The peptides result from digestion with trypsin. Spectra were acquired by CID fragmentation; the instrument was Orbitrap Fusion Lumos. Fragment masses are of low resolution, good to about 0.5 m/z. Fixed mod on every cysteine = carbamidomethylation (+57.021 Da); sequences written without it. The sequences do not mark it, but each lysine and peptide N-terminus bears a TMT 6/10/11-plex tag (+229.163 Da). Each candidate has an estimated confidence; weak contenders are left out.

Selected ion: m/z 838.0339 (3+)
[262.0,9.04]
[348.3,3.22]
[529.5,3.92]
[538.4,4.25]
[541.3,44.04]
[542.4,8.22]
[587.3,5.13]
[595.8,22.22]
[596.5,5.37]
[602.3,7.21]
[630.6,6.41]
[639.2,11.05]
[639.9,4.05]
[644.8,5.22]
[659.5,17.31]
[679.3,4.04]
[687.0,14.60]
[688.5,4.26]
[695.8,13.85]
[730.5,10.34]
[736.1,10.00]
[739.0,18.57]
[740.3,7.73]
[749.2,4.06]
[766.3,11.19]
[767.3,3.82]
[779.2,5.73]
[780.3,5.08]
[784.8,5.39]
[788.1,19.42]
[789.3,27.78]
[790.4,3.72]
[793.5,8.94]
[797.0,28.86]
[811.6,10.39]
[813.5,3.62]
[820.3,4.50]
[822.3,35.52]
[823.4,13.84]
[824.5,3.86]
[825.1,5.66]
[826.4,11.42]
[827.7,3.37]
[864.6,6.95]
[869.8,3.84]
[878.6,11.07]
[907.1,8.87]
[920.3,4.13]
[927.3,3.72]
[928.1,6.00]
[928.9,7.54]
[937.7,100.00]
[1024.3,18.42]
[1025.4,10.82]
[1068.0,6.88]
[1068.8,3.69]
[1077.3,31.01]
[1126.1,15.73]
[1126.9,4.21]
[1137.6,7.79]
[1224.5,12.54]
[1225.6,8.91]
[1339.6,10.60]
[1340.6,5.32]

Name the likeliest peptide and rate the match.
GNAS[Phospho]PGAATHDSLSDYGPQDSR (0.95)

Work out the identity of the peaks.
262.0 [y(2)] | 602.3 [y(5)] | 659.5 [y(6)] | 822.3 [y(7)] | 1024.3 [y(9)] | 1137.6 [y(10)] | 1224.5 [y(11)] | 1339.6 [y(12)] | 739.0 [y(13)^2+] | 789.3 [y(14)^2+] | 937.7 [y(18)^2+] | 639.2 [b(4)] | 644.8 [b(11)^2+] | 688.5 [b(12)^2+] | 927.3 [b(16)^2+] | 1126.1 [b(20)^2+] | 920.3 [y(8)-NH3] | 541.3 [b(4)-H3PO4] | 766.3 [b(7)-H3PO4] | 538.4 [b(10)-H3PO4^2+] | 595.8 [b(11)-H3PO4^2+] | 679.3 [b(12)-H2O^2+] | 695.8 [b(13)-H3PO4^2+] | 797.0 [b(15)-H3PO4^2+] | 878.6 [b(16)-H3PO4^2+] | 907.1 [b(17)-H3PO4^2+] | 1077.3 [b(20)-H3PO4^2+] | 542.4 [b(4)-H3PO4 13C] | 767.3 [b(7)-H3PO4 13C] | 823.4 [y(7) 13C] | 1025.4 [y(9) 13C] | 1225.6 [y(11) 13C] | 1340.6 [y(12) 13C]

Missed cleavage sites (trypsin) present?
No missed sites.

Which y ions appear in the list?
y2, y5, y6, y7, y9, y10, y11, y12, y13, y14 and y18.

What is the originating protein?
Transcription factor 20 (TCF20, Q9UGU0), residues 963 to 984.